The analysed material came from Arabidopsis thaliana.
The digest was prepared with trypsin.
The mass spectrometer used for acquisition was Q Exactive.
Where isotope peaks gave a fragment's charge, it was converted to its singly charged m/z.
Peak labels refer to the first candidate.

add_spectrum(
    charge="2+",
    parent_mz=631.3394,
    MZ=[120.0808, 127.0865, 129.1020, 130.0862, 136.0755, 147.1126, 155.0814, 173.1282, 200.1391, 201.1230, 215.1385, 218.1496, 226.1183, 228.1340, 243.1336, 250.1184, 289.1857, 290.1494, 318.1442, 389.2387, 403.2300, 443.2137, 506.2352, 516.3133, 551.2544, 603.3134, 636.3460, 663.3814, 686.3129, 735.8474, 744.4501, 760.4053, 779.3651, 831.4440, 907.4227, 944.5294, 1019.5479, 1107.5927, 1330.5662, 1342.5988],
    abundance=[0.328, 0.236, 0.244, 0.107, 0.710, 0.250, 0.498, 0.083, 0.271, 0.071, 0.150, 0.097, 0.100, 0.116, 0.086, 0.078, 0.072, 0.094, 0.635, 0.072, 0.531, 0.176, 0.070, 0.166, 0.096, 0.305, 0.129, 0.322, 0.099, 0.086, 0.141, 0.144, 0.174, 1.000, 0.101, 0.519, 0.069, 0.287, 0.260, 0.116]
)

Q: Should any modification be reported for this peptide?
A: None to report.

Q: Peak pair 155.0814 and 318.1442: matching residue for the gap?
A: The spacing comes out at 163.0628. That corresponds to tyrosine (Y), residue mass 163.0633.

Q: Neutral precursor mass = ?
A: Computed: 1260.664 Da. Method: (m/z − 1.00728) × 2.

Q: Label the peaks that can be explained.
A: 127.0865 = a2 | 129.1020 = y1-18 | 130.0862 = y1-17 | 136.0755 = immonium Y | 147.1126 = y1 | 155.0814 = b2 | 215.1385 = internal-EL-28 | 243.1336 = internal-EL | 290.1494 = a3 | 318.1442 = b3 | 389.2387 = y3 | 443.2137 = internal-AELE | 760.4053 = y6 | 831.4440 = y7 | 944.5294 = y8 | 1107.5927 = y9

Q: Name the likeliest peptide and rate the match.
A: GPYLAELEIEK, probability 99%